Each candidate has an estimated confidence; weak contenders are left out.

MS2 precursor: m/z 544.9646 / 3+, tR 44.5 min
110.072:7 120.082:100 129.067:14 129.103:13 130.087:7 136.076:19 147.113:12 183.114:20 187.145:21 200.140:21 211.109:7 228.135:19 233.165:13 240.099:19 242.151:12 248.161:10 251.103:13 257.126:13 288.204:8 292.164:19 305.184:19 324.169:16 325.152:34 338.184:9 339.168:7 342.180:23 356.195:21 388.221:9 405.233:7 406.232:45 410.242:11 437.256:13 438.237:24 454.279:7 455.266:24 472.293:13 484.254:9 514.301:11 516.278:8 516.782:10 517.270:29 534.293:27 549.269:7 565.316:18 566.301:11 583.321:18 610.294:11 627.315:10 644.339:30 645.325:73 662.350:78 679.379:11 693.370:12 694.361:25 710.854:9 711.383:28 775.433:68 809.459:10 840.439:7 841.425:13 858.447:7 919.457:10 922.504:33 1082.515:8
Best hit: QVNLQQFIQQTGTK (firm)
Mods: none | Elemental formula: C71H117N21O23 | Precursor mass error: +5.4 ppm | Protein match: Ras association domain-containing protein 8 (RASSF8, Q8NHQ8) | Position in protein: 346-359 | Taxon: Homo sapiens | Precursor neutral mass: 1631.872 Da
Peaks accounted for:
110.072 7 ?
120.082 100 immonium F
129.067 14 ?
129.103 13 y1-H2O
130.087 7 y1-NH3
136.076 19 ?
147.113 12 y1
183.114 20 ?
187.145 21 ?
200.140 21 a2
211.109 7 b2-NH3
228.135 19 b2
233.165 13 ?
240.099 19 ?
242.151 12 LQ internal
248.161 10 y2
251.103 13 ?
257.126 13 QQ internal
288.204 8 ?
292.164 19 ?
305.184 19 y3
324.169 16 b3-H2O
325.152 34 b3-NH3
338.184 9 ?
339.168 7 ?
342.180 23 b3
356.195 21 NLQ internal
388.221 9 y7++
405.233 7 ?
406.232 45 y4
410.242 11 ?
437.256 13 b4-H2O
438.237 24 b4-NH3
454.279 7 ?
455.266 24 b4
472.293 13 ?
484.254 9 NLQQ internal
514.301 11 ?
516.278 8 y5-H2O
516.782 10 y9-H2O++
517.270 29 y5-NH3
534.293 27 y5
549.269 7 ?
565.316 18 b5-H2O
566.301 11 b5-NH3
583.321 18 b5
610.294 11 ?
627.315 10 ?
644.339 30 y6-H2O
645.325 73 y6-NH3
662.350 78 y6
679.379 11 ?
693.370 12 b6-H2O
694.361 25 b6-NH3
710.854 9 ?
711.383 28 b6
775.433 68 y7
809.459 10 ?
840.439 7 b7-H2O
841.425 13 b7-NH3
858.447 7 b7
919.457 10 ?
922.504 33 y8
1082.515 8 ?

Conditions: This sample is of Homo sapiens origin. Digestion protease: trypsin. Note that fragmentation was by HCD.